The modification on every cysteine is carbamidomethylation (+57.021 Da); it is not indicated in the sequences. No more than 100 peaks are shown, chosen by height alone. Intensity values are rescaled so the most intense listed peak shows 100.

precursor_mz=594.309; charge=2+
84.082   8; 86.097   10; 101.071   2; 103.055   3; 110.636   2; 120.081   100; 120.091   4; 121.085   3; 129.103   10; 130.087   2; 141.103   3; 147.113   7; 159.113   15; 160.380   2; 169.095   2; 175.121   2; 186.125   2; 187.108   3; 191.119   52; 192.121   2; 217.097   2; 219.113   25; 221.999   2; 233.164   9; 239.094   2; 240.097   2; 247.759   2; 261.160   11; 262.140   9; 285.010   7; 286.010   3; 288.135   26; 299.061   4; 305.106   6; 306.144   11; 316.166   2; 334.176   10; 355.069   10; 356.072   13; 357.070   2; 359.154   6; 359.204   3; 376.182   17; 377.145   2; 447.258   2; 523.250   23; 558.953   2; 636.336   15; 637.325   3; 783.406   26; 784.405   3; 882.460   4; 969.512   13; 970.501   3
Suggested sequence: AFSVFLFNDK
P(correct): 0.99
Theoretical neutral mass: 1186.6023 Da
Matched intensity: 83%
Backbone bonds with an ion: 8 of 9
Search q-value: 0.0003
Protein: isopentenyl-diphosphate Delta-isomerase (SMACR_04800, A0A8S9A3L4)
Position in protein: 79-88
Taxon: Sordaria macrospora
Fragment ions:
immonium K-NH3	84.082
immonium L/I	86.097
immonium F	120.081
immonium F isotope	121.085
y1-H2O+	129.103
y1-NH3+	130.087
y1+	147.113
internal-SV-CO	159.113
internal-SV-H2O	169.095
internal-SV	187.108
a2+	191.119
a2+ isotope	192.121
b2+	219.113
internal-FL-CO	233.164
internal-FL	261.160
y2+	262.140
b3-H2O+	288.135
b3+	306.144
internal-FSV-H2O	316.166
internal-FSV	334.176
y3-NH3+	359.154
y3+	376.182
internal-FND	377.145
internal-SVFL	447.258
y4+	523.250
y5+	636.336
y6+	783.406
y6+ isotope	784.405
y8+	969.512

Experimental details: The sample under study is from Sordaria macrospora. Conditions of this sample: genotype: wild type; medium: SWG medium. Proteins were cut into peptides with trypsin. MS/MS on Q Exactive HF, fragmentation by HCD.